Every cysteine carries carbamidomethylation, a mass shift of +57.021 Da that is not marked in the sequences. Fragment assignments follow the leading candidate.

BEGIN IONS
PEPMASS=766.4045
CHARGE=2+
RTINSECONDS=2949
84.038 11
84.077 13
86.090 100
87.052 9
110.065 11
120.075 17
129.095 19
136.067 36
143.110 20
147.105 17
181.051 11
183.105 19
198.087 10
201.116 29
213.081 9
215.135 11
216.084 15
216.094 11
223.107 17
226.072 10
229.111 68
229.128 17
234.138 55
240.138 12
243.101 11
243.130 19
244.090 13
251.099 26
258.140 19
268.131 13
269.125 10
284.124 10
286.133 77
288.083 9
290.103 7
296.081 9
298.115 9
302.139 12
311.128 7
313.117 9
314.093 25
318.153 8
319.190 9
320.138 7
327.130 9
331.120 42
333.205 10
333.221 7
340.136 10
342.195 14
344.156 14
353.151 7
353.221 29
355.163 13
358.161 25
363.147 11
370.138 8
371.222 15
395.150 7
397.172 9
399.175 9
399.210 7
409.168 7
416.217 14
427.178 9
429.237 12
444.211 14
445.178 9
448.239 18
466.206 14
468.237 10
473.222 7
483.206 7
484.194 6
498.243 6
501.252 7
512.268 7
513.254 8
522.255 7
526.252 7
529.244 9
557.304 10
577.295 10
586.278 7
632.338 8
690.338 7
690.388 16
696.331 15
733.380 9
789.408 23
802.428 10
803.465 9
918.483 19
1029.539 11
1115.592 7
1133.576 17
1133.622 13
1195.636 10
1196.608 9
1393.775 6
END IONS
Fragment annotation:
m/z 201.116: a2
m/z 229.111: b2
m/z 234.138: y2
m/z 258.140: a3
m/z 268.131: b3-H2O
m/z 284.124: internal-DVS-H2O
m/z 286.133: b3
m/z 302.139: internal-DVS
m/z 333.221: y3
m/z 358.161: internal-LED
m/z 399.210: b4
m/z 444.211: internal-ISQD
m/z 448.239: y4
m/z 468.237: b5-H2O
m/z 577.295: y5
m/z 690.388: y6
m/z 803.465: y7
m/z 918.483: y8
m/z 1029.539: y9-NH3
m/z 1115.592: y10-H2O
m/z 1133.576: y10
Putative peptide: IDGISQDILEDVSK
Confidence: 99%
Mods: none
Error: +10.9 ppm
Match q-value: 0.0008
Neutral mass: 1530.794 Da

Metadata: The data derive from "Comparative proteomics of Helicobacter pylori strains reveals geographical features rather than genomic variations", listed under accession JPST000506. The sample: organism: Helicobacter pylori. Enzymatic digestion was performed using trypsin.